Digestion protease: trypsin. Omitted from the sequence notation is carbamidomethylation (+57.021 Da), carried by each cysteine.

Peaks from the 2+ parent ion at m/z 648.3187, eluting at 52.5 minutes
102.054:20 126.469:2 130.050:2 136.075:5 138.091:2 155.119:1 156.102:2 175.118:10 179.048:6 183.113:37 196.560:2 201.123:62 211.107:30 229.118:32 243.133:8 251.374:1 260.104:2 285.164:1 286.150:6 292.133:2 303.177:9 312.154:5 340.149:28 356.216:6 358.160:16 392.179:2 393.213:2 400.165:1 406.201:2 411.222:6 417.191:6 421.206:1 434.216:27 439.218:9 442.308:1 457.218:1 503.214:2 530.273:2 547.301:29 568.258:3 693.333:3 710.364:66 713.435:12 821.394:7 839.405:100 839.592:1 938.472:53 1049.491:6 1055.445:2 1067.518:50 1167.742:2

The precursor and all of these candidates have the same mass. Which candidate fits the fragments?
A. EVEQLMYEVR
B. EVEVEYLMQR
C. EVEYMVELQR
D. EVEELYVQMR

B, i.e. EVEVEYLMQR.

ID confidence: confident, 99%
Marked peaks: {"102.05": "a1", "136.08": "immonium Y", "175.12": "y1", "201.12": "a2", "211.11": "b2-H2O", "229.12": "b2", "260.10": "int. MQ", "285.16": "y2-H2O", "286.15": "y2-NH3", "303.18": "y2", "340.15": "b3-H2O", "358.16": "b3", "392.18": "int. VEY", "417.19": "y3-NH3", "434.22": "y3", "439.22": "b4-H2O", "530.27": "y4-NH3", "547.30": "y4", "568.26": "b5-H2O", "693.33": "y5-NH3", "710.36": "y5", "821.39": "y6-H2O", "839.41": "y6", "938.47": "y7", "1067.52": "y8"}